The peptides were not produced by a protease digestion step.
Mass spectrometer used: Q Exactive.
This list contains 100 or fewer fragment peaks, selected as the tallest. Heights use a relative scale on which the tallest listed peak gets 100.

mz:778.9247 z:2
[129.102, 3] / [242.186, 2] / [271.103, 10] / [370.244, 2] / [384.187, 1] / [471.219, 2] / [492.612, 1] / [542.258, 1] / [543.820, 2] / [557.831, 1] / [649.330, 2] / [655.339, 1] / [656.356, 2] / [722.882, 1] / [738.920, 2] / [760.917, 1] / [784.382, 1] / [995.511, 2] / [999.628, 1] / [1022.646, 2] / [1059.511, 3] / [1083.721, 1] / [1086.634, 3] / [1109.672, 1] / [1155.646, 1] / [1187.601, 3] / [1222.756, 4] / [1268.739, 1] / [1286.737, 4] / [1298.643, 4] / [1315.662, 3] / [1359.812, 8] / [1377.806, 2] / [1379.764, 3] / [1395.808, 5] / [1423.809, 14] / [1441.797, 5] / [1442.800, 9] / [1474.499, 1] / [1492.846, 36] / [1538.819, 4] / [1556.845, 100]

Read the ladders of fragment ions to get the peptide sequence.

The precursor ion at m/z 778.9247 carries charge 2+, so its neutral mass is 1555.835 Da.

From a start of water plus a proton (19.018), the y ions read from the C-terminal end:
y2 271.103: +252.085 = a gap that could be D + H
y3 384.187: +113.084 = L/I
y4 471.219: +87.032 = S
y5 542.258: +71.039 = A
y6 655.339: +113.081 = L/I
y7 784.382: +129.043 = E
y9 1059.511: +275.129 = a gap that could be F + Q, or K + M(+15.99)
y10 1187.601: +128.090 = K
y11 1315.662: +128.061 = Q
The gap from the last y ion to the whole peptide (MH+) is 241.18, which corresponds to a gap that could be K + L/I

Stepping through the b ions from the N-terminus, beginning from a proton (1.007):
b2 242.186: +241.179 = a gap that could be K + L/I
b3 370.244: +128.058 = Q
b? 1086.634: +716.390 = a gap (residues unknown)
b? 1286.737: +200.103 = a gap that could be L/I + S, or T + V
b? 1423.809: +137.072 = H
Final b -> MH+ less water: 115.02 = D

Putting the steps together: <gap 241.179>QK<gap 275.129>ELASLHD. This is not a full sequence. L = Leu or Ile.

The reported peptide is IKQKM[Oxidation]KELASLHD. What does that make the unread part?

Gap 241.179 -> IK (241.179)
Gap 275.129 -> M[Oxidation]K (275.130)
Whole peptide: calculated 1555.839 Da, measured 1555.835.

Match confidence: confident, 99%
What each peak is:
242.186 b2
271.103 y2
370.244 b3
384.187 y3
471.219 y4
542.258 y5
543.820 b9++
649.330 y11-H2O++
655.339 y6
784.382 y7
995.511 y9-CH4SO
1059.511 y9
1086.634 b9
1109.672 b10-CH4SO
1155.646 b10-H2O
1187.601 y10
1222.756 b11-CH4SO
1268.739 b11-H2O
1286.737 b11
1298.643 y11-NH3
1315.662 y11
1359.812 b12-CH4SO
1379.764 y12-CH4SO
1395.808 a12
1423.809 b12
1556.845 p